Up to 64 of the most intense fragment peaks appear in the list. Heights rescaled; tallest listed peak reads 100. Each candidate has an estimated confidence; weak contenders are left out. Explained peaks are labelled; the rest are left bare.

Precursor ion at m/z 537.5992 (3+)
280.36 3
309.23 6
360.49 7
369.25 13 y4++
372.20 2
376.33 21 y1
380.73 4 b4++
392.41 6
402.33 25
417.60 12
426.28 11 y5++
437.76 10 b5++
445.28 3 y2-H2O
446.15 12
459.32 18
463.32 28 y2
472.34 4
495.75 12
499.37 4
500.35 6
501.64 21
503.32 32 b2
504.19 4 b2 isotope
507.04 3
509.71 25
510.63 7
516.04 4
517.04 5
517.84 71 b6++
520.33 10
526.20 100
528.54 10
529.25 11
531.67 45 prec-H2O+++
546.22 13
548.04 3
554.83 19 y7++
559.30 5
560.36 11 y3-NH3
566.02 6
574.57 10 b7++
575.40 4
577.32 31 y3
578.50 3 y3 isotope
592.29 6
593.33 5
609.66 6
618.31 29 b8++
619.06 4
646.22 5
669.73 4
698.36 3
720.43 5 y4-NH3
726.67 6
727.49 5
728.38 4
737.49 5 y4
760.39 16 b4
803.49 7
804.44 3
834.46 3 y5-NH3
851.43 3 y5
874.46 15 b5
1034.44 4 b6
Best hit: [+229.1629]-C[+57.0215]LPC[+57.0215]NC[+57.0215]NSK[+229.1629]
Conf.: firm, 99%
Other candidates: none close
PTMs: a TMT 6/10/11-plex tag on the N-terminus, carbamidomethylation on C1, carbamidomethylation on C4, carbamidomethylation on C6 and a TMT 6/10/11-plex tag on K9
Chemical formula: C59[13C]8H113N17[15N]2O20S3
Monoisotopic mass: 1609.7780 Da
Precursor mass error: -1.4 ppm
Bond coverage: 6 of 8
Protein: Laminin subunit gamma-2 (LAMC2, Q13753)
Protein's organism: Homo sapiens
Measured neutral mass: 1609.776 Da
Residues the ladder does not order: C1-L2, P3-C4

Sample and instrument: The origin of the sample is Homo sapiens. Conditions of this sample: fraction: 5. Protein cleavage by trypsin. Acquired on Orbitrap Fusion Lumos with CID. Expect fragment mass errors of up to 0.5 m/z.